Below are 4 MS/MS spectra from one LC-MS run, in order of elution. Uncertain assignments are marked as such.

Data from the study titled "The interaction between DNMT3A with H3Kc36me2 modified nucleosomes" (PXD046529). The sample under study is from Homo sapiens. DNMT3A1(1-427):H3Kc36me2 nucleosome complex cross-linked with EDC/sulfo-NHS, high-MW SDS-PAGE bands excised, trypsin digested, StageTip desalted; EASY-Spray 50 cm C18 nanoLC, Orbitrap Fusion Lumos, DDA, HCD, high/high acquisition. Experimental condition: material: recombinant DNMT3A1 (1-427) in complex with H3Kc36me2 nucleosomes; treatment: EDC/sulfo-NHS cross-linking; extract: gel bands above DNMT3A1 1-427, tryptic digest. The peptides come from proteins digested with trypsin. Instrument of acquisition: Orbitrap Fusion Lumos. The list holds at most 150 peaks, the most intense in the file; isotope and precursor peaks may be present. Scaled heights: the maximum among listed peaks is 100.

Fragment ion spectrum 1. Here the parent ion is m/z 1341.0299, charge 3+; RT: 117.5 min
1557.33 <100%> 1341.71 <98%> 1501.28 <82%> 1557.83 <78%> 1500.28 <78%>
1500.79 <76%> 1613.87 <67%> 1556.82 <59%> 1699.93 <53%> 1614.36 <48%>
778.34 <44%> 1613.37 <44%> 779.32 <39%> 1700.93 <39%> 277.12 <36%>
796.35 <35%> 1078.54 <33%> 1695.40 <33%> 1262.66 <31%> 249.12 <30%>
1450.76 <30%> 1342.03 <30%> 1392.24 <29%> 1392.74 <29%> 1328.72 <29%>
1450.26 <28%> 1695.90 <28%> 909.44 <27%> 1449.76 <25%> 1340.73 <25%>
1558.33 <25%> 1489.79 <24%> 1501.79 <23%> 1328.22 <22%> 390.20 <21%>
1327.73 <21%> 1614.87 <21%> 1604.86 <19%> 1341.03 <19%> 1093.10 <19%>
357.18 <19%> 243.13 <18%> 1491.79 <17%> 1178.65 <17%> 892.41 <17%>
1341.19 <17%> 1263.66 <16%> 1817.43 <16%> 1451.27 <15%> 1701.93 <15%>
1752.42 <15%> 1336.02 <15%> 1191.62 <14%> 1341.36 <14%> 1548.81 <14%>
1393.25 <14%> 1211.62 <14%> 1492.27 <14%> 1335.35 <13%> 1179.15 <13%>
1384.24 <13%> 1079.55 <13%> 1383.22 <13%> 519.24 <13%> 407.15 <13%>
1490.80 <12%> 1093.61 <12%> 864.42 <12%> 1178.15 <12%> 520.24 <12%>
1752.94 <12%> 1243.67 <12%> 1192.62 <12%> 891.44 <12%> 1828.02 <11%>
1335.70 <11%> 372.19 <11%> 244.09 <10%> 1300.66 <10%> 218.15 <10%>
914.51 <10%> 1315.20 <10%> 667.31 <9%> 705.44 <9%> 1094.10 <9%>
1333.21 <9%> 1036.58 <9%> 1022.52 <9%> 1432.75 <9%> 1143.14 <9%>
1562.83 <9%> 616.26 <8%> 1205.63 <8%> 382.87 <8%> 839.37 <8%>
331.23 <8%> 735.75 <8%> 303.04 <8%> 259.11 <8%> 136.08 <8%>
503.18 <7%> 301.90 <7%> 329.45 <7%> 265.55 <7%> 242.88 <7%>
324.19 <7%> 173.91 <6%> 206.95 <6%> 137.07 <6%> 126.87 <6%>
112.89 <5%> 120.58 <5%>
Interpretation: EFLENYLLTDEGLEAVNKDKPLGAVALKSYE[Dehydrated]EELAK [very weak, 25%]; or EFLENYLLTDEGLEAVNKDKPLGAVALKSYEE[Dehydrated]ELAK [very weak, 25%]; or EFLENYLLTDEGLEAVNKDKPLGAVALKSYEEE[Dehydrated]LAK [very weak, 25%]; or EFLENYLLTDEGLEAVNKDKPLGAVALKS[Dehydrated]YEEELAK [very weak, 20%]
Positional isomers that this scan does not fully resolve.
Source protein: Maltose/maltodextrin-binding periplasmic protein (malE, P0AEX9)
Fragment matches, assuming the first: 218.15 = y2 +AK | 331.23 = y3 +L | 1078.54 = y9 | 1191.62 = y10 +L | 1262.66 = y11 +A | 1489.79 = y14 +GAV | 1699.93 = y16 +PL | 1828.02 = y17 +K | 914.51 = y17^2 | 1093.10 = y20^2 +NKD | 1178.15 = y22^2 +AV | 1327.73 = y25^2 +GLE | 1392.24 = y26^2 +E | 1449.76 = y27^2 +D | 1500.28 = y28^2 +T | 1556.82 = y29^2 +L | 1613.37 = y30^2 +L | 277.12 = b2 +EF | 390.20 = b3 +L | 519.24 = b4 +E | 796.35 = b6 +NY | 909.44 = b7 +L | 1022.52 = b8 +L | 1604.86 = y30-NH3^2 | 259.11 = b2-H2O | 372.19 = b3-H2O | 616.26 = b5-NH3 | 778.34 = b6-H2O | 779.32 = b6-NH3 | 891.44 = b7-H2O | 892.41 = b7-NH3 | 249.12 = a2 | 1335.35 = p-NH3^3 | 1341.03 = p^3 | 243.13 = internal-LE | 244.09 = internal-EN | 357.18 = internal-LEN | 407.15 = internal-ENY | 520.24 = internal-LENY | 136.08 = immonium Y | 1093.61 = y20^2 iso1 | 1094.10 = y20^2 iso2 | 1178.65 = y22^2 iso1 | 1179.15 = y22^2 iso2 | 1192.62 = y10 iso1 | 1263.66 = y11 iso1 | 1328.22 = y25^2 iso1 | 1328.72 = y25^2 iso2 | 1341.36 = p^3 iso1 | 1392.74 = y26^2 iso1 | 1393.25 = y26^2 iso2 | 1450.26 = y27^2 iso1 | 1450.76 = y27^2 iso2 | 1451.27 = y27^2 iso3 | 1490.80 = y14 iso1 | 1491.79 = y14 iso2 | 1500.79 = y28^2 iso1 | 1501.28 = y28^2 iso2 | 1501.79 = y28^2 iso3 | 1557.33 = y29^2 iso1 | 1557.83 = y29^2 iso2 | 1558.33 = y29^2 iso3 | 1613.87 = y30^2 iso1 | 1614.36 = y30^2 iso2 | 1614.87 = y30^2 iso3 | 1700.93 = y16 iso1 | 1701.93 = y16 iso2

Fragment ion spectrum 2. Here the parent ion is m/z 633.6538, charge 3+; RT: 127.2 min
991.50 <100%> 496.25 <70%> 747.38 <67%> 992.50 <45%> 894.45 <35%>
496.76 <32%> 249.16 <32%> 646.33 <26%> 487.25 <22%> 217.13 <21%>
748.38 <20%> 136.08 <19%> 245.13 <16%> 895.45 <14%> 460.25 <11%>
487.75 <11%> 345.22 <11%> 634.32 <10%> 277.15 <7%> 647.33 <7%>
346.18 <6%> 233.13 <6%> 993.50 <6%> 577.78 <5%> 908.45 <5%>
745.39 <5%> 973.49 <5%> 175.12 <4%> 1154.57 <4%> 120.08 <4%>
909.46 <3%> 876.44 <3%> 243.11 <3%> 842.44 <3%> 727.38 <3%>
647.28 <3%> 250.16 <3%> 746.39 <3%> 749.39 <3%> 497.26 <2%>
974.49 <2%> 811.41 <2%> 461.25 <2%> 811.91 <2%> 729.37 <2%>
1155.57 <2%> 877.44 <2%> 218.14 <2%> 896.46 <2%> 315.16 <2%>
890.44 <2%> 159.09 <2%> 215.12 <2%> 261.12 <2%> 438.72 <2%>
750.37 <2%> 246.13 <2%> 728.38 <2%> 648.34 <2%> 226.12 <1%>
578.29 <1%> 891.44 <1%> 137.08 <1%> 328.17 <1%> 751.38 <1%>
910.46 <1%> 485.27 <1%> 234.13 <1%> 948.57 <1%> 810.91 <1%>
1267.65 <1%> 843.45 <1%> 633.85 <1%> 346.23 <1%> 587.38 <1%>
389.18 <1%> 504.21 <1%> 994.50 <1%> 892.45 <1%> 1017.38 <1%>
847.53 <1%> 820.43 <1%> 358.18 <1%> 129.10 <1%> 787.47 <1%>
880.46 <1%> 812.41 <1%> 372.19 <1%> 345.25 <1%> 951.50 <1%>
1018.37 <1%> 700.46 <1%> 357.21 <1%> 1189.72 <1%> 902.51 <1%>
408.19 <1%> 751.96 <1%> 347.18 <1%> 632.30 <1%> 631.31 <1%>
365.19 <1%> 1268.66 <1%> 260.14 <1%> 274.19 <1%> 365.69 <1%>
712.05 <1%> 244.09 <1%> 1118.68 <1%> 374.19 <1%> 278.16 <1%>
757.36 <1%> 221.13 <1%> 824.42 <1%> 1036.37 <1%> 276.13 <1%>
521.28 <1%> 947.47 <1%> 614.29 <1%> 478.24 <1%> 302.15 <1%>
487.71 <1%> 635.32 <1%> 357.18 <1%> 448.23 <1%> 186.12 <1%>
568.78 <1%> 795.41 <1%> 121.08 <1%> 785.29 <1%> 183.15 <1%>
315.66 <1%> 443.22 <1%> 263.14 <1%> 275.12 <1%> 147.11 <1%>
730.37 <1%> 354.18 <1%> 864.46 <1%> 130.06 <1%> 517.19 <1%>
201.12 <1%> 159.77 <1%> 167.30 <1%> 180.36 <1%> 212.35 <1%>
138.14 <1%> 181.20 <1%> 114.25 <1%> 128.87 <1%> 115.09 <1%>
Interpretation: [Acetyl]-AFQDKLYPFTWDAVR [strong, 85%]
Theoretical neutral mass: 1897.9363 Da | Source protein: Maltose/maltodextrin-binding periplasmic protein (malE, P0AEX9)
Fragment matches: 175.12 = y1 +R | 274.19 = y2 +V | 345.22 = y3 +A | 460.25 = y4 +D | 646.33 = y5 +W | 747.38 = y6 +T | 374.19 = y6^2 | 894.45 = y7 +F | 991.50 = y8 +P | 496.25 = y8^2 | 1154.57 = y9 +Y | 577.78 = y9^2 | 1267.65 = y10 +L | 261.12 = b2 +[Acetyl]-AF | 389.18 = b3 +Q | 504.21 = b4 +D | 745.39 = b6 +KL | 908.45 = b7 +Y | 443.22 = y4-NH3 | 315.16 = y5-NH3^2 | 729.37 = y6-H2O | 365.19 = y6-H2O^2 | 876.44 = y7-H2O | 438.72 = y7-H2O^2 | 973.49 = y8-H2O | 487.25 = y8-H2O^2 | 568.78 = y9-H2O^2 | 810.91 = y13-H2O^2 | 811.41 = y13-NH3^2 | 243.11 = b2-H2O | 614.29 = b5-H2O | 727.38 = b6-H2O | 890.44 = b7-H2O | 233.13 = a2 | 880.46 = a7 | 217.13 = internal-PF-CO | 244.09 = internal-QD | 245.13 = internal-PF | 249.16 = internal-LY-CO | 276.13 = internal-FQ | 277.15 = internal-LY | 328.17 = internal-PFT-H2O | 346.18 = internal-PFT | 357.21 = internal-DKL | 372.19 = internal-QDK | 408.19 = internal-YPF | 485.27 = internal-QDKL | 521.28 = internal-LYPF | 647.28 = internal-PFTWD | 120.08 = immonium F | 136.08 = immonium Y | 159.09 = immonium W | 121.08 = immonium F iso1 | 137.08 = immonium Y iso1 | 218.14 = internal-PF-CO iso1 | 234.13 = a2 iso1 | 246.13 = internal-PF iso1 | 250.16 = internal-LY-CO iso1 | 278.16 = internal-LY iso1 | 315.66 = y5-NH3^2 iso1 | 346.23 = y3 iso1 | 347.18 = internal-PFT iso1 | 461.25 = y4 iso1 | 487.75 = y8-H2O^2 iso1 | 496.76 = y8^2 iso1 | 497.26 = y8^2 iso2 | 578.29 = y9^2 iso1 | 647.33 = y5 iso1 | 648.34 = y5 iso2 | 728.38 = b6-H2O iso1 | 730.37 = y6-H2O iso1 | 746.39 = b6 iso1 | 748.38 = y6 iso1 | 749.39 = y6 iso2 | 811.91 = y13-NH3^2 iso1 | 812.41 = y13-NH3^2 iso2 | 877.44 = y7-H2O iso1 | 891.44 = b7-H2O iso1 | 892.45 = b7-H2O iso2 | 895.45 = y7 iso1 | 896.46 = y7 iso2 | 909.46 = b7 iso1 | 910.46 = b7 iso2 | 974.49 = y8-H2O iso1 | 992.50 = y8 iso1 | 993.50 = y8 iso2 | 1155.57 = y9 iso1 | 1268.66 = y10 iso1

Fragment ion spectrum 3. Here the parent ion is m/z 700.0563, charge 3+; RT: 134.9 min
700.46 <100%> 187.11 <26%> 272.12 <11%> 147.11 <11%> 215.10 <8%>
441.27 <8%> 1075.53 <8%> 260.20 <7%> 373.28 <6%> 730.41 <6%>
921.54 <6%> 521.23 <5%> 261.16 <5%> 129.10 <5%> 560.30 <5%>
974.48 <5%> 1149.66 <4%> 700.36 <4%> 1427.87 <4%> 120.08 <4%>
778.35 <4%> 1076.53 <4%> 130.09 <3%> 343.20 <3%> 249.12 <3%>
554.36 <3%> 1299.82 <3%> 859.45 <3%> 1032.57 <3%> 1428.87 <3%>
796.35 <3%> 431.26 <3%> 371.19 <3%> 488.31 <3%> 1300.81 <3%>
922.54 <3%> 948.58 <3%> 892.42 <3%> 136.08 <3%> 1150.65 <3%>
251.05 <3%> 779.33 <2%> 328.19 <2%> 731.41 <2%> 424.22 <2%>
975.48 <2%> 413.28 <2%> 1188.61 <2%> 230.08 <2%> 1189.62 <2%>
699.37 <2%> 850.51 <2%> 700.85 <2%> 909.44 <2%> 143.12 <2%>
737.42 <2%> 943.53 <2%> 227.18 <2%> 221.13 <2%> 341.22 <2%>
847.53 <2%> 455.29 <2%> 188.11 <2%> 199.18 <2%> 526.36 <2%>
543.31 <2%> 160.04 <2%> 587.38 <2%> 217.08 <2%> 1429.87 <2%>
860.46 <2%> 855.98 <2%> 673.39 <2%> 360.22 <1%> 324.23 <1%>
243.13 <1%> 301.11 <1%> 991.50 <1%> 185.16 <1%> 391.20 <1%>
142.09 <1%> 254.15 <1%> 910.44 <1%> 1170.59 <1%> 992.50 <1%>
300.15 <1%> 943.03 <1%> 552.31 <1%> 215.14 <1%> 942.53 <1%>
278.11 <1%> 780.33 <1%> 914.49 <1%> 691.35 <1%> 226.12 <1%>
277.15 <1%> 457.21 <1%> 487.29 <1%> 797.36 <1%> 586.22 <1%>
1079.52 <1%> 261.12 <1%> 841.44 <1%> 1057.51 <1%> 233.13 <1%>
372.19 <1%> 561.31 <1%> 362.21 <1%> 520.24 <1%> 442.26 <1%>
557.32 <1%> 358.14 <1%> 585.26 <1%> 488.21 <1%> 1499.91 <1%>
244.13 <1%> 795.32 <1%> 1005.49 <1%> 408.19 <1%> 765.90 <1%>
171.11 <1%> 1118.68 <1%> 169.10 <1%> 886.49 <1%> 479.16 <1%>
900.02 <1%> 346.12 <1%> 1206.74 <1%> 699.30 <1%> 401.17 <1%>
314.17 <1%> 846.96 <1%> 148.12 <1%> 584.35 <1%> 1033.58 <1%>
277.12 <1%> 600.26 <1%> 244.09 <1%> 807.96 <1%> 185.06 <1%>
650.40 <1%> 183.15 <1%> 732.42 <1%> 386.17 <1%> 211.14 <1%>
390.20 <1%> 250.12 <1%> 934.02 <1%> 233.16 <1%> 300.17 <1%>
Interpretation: DVGVD[Dehydrated]NAGAKAGLTFLVDLIK [weak, 60%]; or DVGVDNAGAKAGLT[Dehydrated]FLVDLIK [very weak, 5%]
Positional isomers that this scan does not fully resolve.
Fragment matches, assuming the first: 147.11 = y1 +K | 260.20 = y2 +I | 373.28 = y3 +L | 488.31 = y4 +D | 587.38 = y5 +V | 847.53 = y7 +FL | 948.58 = y8 +T | 1118.68 = y10 +GL | 942.53 = y19^2 | 215.10 = b2 +DV | 272.12 = b3 +G | 371.19 = b4 +V | 909.44 = b10 | 129.10 = y1-H2O | 130.09 = y1-NH3 | 650.40 = y12-H2O^2 | 1427.87 = y14-H2O | 855.98 = y17-NH3^2 | 934.02 = y19-NH3^2 | 892.42 = b10-NH3 | 691.35 = b15-NH3^2 | 187.11 = a2 | 244.13 = a3 | 343.20 = a4 | 328.19 = internal-LVD | 362.21 = internal-LTF | 441.27 = internal-LVDL | 120.08 = immonium F | 148.12 = y1 iso1 | 188.11 = a2 iso1 | 372.19 = b4 iso1 | 910.44 = b10 iso1 | 943.03 = y19^2 iso1 | 943.53 = y19^2 iso2 | 1428.87 = y14-H2O iso1 | 1429.87 = y14-H2O iso2

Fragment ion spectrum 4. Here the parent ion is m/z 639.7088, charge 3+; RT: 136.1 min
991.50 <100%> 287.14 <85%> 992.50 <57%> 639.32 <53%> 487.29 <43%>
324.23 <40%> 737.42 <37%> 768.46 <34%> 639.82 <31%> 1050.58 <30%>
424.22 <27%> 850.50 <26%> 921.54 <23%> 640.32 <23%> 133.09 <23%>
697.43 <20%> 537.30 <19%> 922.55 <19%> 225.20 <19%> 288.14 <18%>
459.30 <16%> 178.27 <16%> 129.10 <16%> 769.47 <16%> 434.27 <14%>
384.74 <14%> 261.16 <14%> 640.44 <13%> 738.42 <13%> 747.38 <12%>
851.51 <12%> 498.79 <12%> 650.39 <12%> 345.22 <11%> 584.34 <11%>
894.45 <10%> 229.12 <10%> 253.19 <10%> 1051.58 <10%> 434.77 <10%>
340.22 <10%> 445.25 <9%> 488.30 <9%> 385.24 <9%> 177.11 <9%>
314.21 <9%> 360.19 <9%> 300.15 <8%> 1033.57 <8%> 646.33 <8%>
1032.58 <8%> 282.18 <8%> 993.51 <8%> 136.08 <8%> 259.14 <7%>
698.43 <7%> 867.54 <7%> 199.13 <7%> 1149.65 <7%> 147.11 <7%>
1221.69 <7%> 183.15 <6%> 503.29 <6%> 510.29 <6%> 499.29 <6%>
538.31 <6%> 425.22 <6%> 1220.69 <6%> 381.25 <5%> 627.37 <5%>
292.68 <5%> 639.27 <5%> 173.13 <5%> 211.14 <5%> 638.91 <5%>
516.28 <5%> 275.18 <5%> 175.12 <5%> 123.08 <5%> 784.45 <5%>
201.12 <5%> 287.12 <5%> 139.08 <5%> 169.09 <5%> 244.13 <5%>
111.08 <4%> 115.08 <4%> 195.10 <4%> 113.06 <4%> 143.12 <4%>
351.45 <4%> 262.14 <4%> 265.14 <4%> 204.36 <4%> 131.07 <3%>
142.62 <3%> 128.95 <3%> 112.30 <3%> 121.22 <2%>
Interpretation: [Delta:H(2)C(2)]-LIAYPIAVEALSLIYNK [strong, 85%]
Theoretical neutral mass: 1916.1023 Da | Source protein: Maltose/maltodextrin-binding periplasmic protein (malE, P0AEX9)
Fragment matches: 147.11 = y1 +K | 261.16 = y2 +N | 424.22 = y3 +Y | 537.30 = y4 +I | 650.39 = y5 +L | 737.42 = y6 +S | 850.50 = y7 +L | 921.54 = y8 +A | 1050.58 = y9 +E | 1149.65 = y10 +V | 1220.69 = y11 +A | 253.19 = b2 +[Delta:H(2)C(2)]-LI | 324.23 = b3 +A | 487.29 = b4 +Y | 584.34 = b5 +P | 697.43 = b6 +I | 768.46 = b7 +A | 867.54 = b8 +V | 129.10 = y1-H2O | 244.13 = y2-NH3 | 1032.58 = y9-H2O | 225.20 = a2 | 459.30 = a4 | 173.13 = internal-LS-CO | 183.15 = internal-PI-CO | 201.12 = internal-LS | 211.14 = internal-PI | 229.12 = internal-VE | 282.18 = internal-PIA | 300.15 = internal-AVE | 314.21 = internal-LSL | 381.25 = internal-PIAV | 445.25 = internal-IAYP | 510.29 = internal-PIAVE | 136.08 = immonium Y | 425.22 = y3 iso1 | 488.30 = b4 iso1 | 538.31 = y4 iso1 | 698.43 = b6 iso1 | 738.42 = y6 iso1 | 769.47 = b7 iso1 | 851.51 = y7 iso1 | 922.55 = y8 iso1 | 1051.58 = y9 iso1 | 1221.69 = y11 iso1